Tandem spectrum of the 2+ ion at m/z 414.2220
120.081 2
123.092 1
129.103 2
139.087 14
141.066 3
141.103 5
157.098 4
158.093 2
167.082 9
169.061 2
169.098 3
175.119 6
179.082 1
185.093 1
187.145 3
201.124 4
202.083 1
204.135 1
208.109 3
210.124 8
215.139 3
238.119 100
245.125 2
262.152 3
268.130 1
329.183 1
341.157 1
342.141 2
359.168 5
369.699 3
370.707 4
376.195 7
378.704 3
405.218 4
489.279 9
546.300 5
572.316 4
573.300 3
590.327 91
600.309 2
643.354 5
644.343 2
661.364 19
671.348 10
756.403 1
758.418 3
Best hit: S[-18.0106]APTGEKR [probable]
Modified residues: dehydration on S1
Chemical formula: C34H58N12O12
Precursor mass error: -0.3 ppm
Bond coverage: 5 of 7
Species: Arabidopsis thaliana
Order not shown by the fragments: G5-K7
Peaks accounted for: 238.12 is b3; 590.33 is y5; 489.28 is y4; 210.12 is a3; 175.12 is y1; 141.10 is int. AP-28; 370.71 is y7-18^2+; 572.32 is y5-18; 405.22 is precursor-18^2+; 573.30 is y5-17; 169.10 is int. AP; 758.42 is y7; 141.07 is b2; 158.09 is y1-17

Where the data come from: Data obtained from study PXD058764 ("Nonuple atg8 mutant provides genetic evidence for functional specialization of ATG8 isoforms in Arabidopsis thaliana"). Source species: Arabidopsis thaliana. The study tests whether the nine ATG8 isoforms of Arabidopsis thaliana have specialised functions, using a nonuple atg8 mutant complemented with single isoforms. Proximity labelling proteomics (TurboID fused to ATG8A or ATG8H, with TurboID alone as control) in seedlings under nitrogen starvation or control medium identifies isoform-specific interactors. Conditions of this sample: strain: Col-0; material: seedlings, 7-day-old; extract: streptavidin pull-down of biotinylated proteins, on-bead trypsin digest. The enzyme used for digestion was trypsin. Fragmentation: HCD; instrument: Orbitrap Exploris 480.